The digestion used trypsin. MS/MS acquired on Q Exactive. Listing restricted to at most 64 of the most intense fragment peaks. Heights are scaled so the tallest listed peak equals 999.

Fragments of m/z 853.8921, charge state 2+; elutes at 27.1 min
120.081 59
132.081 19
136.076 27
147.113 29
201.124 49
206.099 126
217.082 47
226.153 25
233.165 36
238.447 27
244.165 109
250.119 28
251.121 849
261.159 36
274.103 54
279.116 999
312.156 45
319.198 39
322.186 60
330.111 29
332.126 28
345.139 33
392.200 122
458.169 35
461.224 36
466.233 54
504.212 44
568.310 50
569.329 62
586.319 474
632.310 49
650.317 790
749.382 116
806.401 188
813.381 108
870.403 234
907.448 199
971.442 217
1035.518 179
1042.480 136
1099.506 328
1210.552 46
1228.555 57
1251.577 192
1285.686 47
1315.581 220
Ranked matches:
1. MFISEGATGYPSM(+15.99)TAK (prob. 0.99)
Elemental formula: C74H115N17O25S2; Precursor error: +0.3 ppm; Explained intensity: 87%; Cleavages seen: 12 of 15; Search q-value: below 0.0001; Precursor neutral mass: 1705.770 Da; Order not fixed by the main ion series: M1-F2, P11-S12, T14-A15
Peaks accounted for: 147.113 is y1; 319.198 is y3; 466.233 is y4; 650.317 is y6; 813.381 is y7; 870.403 is y8; 971.442 is y9; 1042.480 is y10; 1099.506 is y11; 1228.555 is y12; 1315.581 is y13; 279.116 is b2; 392.200 is b3; 201.124 is y2-NH3; 586.319 is y6-CH4SO; 632.310 is y6-H2O; 749.382 is y7-CH4SO; 806.401 is y8-CH4SO; 907.448 is y9-CH4SO; 1251.577 is y13-CH4SO; 461.224 is b4-H2O; 251.121 is a2; 217.082 is int. SE; 233.165 is int. FI-CO; 261.159 is int. FI; 274.103 is int. SEG; 332.126 is int. PSM(+15.99); 345.139 is int. SEGA; 504.212 is int. PSM(+15.99)TA; 120.081 is immonium F; 136.076 is immonium Y